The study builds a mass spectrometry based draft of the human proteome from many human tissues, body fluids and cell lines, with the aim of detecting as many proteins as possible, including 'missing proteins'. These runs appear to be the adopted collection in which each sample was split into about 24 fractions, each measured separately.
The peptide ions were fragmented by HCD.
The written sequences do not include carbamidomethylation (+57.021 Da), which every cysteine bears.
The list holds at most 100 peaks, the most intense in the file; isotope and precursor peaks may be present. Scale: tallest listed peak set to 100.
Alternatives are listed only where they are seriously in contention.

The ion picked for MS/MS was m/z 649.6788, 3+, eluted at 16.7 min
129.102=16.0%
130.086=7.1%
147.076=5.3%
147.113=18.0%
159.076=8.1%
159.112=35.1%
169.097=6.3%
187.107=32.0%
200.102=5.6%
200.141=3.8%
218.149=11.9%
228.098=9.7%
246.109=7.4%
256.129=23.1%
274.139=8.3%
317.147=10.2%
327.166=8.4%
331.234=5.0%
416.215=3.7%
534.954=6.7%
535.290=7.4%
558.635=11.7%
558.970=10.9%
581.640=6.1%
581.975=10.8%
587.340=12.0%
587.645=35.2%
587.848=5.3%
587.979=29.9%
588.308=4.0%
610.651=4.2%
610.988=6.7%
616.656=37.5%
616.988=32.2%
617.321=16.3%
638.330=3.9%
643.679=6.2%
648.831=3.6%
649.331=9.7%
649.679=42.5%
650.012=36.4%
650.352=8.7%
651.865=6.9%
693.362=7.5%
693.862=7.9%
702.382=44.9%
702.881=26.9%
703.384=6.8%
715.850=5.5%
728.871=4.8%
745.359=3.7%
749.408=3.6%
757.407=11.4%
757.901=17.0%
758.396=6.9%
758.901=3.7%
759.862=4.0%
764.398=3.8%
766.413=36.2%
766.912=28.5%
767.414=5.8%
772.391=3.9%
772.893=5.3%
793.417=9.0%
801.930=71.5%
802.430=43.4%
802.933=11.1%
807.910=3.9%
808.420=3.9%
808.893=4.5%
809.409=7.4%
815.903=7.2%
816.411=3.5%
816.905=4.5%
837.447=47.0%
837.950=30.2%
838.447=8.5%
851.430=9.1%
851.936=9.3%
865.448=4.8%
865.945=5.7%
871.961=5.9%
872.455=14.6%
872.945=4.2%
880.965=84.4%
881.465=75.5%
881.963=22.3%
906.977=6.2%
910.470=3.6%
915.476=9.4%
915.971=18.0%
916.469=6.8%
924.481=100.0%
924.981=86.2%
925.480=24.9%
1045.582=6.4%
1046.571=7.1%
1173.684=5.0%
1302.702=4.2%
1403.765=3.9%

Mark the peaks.
924.481 y18^2, 924.981 y18^2 13C, 880.965 y17^2, 881.465 y17^2 13C, 801.930 y15^2, 837.447 y16^2, 702.382 y13^2, 802.430 y15^2 13C, 649.679 precursor^3, 616.656 y18^3, 650.012 precursor^3 13C, 766.413 y14^2, 587.645 y17^3, 159.112 a2, 616.988 y18^3 13C, 187.107 b2, 837.950 y16^2 13C, 587.979 y17^3 13C, 766.912 y14^2 13C, 702.881 y13^2 13C, 925.480 y18^2 13C2, 256.129 b3-H2O, 881.963 y17^2 13C2, 147.113 y1, 915.971 y18-NH3^2, 757.901 y14-NH3^2, 617.321 y18^3 13C2, 129.102 y1-H2O, 872.455 y17-NH3^2, 587.340 y11^2, 218.149 y2, 558.635 y16^3, 757.407 y7-H2O, 802.933 y15^2 13C2, 558.970 y16^3 13C, 317.147 int. TQS, 228.098 int. SSA-H2O, 915.476 y18-H2O^2, 793.417 y15-NH3^2, 650.352 precursor^3 13C2, 838.447 y16^2 13C2, 327.166 b4-H2O, 274.139 b3, 159.076 int. SA, 693.862 y13-NH3^2, 246.109 int. SSA, 130.086 y1-NH3, 651.865 y12^2, 758.396 y14-NH3^2 13C, 703.384 y13^2 13C2, 916.469 y18-NH3^2 13C, 1045.582 y10, 169.097 b2-H2O, 643.679 precursor-H2O^3, 871.961 y17-H2O^2, 767.414 y14^2 13C2, 865.945 b17^2 13C, 200.102 int. AQ, 331.234 y3, 1173.684 y11, 865.448 b17^2, 808.893 b16^2, 1302.702 y12, 588.308 y17^3 13C2, 1403.765 y13, 200.141 y2-H2O, 416.215 b5, 758.901 y14-NH3^2 13C2

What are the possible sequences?
VSSAAQTEKGGRTQSQLAK - 0.99